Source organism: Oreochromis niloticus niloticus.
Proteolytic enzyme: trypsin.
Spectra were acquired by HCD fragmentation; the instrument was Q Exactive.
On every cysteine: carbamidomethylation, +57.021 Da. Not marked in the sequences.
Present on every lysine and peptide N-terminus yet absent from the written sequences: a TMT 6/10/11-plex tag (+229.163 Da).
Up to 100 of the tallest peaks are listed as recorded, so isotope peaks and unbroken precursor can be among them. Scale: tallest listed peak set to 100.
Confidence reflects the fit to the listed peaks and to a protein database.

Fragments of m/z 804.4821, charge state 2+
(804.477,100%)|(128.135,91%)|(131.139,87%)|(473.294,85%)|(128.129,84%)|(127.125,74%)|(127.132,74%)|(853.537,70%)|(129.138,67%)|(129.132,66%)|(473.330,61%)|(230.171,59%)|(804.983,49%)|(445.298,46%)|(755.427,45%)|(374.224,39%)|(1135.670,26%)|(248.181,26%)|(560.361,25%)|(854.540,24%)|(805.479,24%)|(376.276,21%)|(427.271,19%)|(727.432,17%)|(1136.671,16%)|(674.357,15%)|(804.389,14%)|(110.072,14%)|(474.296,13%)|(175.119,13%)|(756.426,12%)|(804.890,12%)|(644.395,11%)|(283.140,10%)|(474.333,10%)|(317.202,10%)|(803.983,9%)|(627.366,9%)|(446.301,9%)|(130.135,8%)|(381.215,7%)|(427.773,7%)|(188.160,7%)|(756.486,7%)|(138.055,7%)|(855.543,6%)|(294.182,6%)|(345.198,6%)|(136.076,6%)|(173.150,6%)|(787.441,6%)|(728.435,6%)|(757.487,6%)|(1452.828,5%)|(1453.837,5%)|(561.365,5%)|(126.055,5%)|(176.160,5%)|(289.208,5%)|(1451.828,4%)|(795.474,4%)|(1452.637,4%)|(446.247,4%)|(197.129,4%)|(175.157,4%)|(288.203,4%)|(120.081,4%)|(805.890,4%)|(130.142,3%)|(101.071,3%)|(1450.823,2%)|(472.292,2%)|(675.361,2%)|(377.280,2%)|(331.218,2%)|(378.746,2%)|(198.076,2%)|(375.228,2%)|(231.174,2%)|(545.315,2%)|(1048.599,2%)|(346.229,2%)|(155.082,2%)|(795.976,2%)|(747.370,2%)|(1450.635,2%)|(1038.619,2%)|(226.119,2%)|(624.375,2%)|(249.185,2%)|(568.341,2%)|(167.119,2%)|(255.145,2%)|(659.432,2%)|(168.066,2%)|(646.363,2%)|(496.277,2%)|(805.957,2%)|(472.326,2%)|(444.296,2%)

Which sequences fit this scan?
- SGVPGQPPVSPK (confidence 0.99)

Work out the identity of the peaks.
- imm Q, 101.071
- tag reporter, 127.125
- tag reporter, 127.132
- tag reporter, 128.129
- tag reporter, 128.135
- tag reporter, 129.132
- tag reporter, 129.138
- tag reporter, 130.135
- tag reporter, 130.142
- tag reporter, 131.139
- int(PG), 155.082
- int(VP), 197.129
- int(QP), 226.119
- tag ion, 230.171
- tag ion iso1, 231.174
- int(PGQ), 283.140
- a1, 289.208
- int(PPV), 294.182
- b1, 317.202
- a2, 346.229
- b2, 374.224
- b2 iso1, 375.228
- y1, 376.276
- y1 iso1, 377.280
- int(PPVS), 381.215
- y6++, 427.271
- y6++ iso1, 427.773
- a3, 445.298
- a3 iso1, 446.301
- b3, 473.294
- y2, 473.330
- b3 iso1, 474.296
- y2 iso1, 474.333
- y3, 560.361
- y3 iso1, 561.365
- y9++, 568.341
- b5, 627.366
- y4, 659.432
- a6, 727.432
- a6 iso1, 728.435
- b6, 755.427
- b6 iso1, 756.426
- y5, 756.486
- y5 iso1, 757.487
- p-H2O++, 795.474
- p-H2O++ iso1, 795.976
- p++, 804.477
- p++ iso1, 804.983
- p++ iso2, 805.479
- y6, 853.537
- y6 iso1, 854.540
- y6 iso2, 855.543
- y8, 1038.619
- b9, 1048.599
- y9, 1135.670
- y9 iso1, 1136.671

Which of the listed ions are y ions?
y1, y2, y3, y4, y5, y6, y8 and y9.

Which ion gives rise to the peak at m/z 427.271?
It is y6++ at m/z 427.271: the last 6 residues (PPVSPK), charge 2+.

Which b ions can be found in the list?
b1, b2, b3, b5, b6 and b9.

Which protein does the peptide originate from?
Core Histone H2A/H2B/H3 domain-containing protein (LOC100712342, A0A669DIY1), residues 35 to 46.